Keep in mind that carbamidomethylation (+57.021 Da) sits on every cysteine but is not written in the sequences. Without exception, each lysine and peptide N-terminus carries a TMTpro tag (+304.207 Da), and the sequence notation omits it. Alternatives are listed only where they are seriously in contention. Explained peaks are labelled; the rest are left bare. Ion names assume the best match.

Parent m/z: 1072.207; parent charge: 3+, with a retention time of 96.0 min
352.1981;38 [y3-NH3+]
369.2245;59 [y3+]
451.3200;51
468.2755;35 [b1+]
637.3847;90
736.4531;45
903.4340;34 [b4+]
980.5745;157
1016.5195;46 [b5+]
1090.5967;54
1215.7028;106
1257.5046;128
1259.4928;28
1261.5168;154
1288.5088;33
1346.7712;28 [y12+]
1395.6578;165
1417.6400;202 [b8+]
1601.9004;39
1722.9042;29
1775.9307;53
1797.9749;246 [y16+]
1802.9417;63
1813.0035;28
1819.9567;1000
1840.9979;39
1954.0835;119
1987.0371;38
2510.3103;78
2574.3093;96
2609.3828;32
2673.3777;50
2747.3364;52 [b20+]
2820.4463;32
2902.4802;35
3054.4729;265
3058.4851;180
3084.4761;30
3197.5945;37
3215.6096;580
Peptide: YFCQLYTDPPQESYTTITVLVPPR and a sodium ion in place of a proton (+21.982 Da), position not fixed by the fragments
Assignment confidence: 40%

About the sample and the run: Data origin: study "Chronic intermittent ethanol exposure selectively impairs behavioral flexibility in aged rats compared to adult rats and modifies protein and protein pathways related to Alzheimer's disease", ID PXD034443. Source organism: Rattus norvegicus. Sample conditions: material: hippocampus; time: aged (70 weeks old at start); tmt mix: ethanol gavage and water gavage rats; fraction: 8. The protease here was trypsin. Source instrument: Q Exactive HF.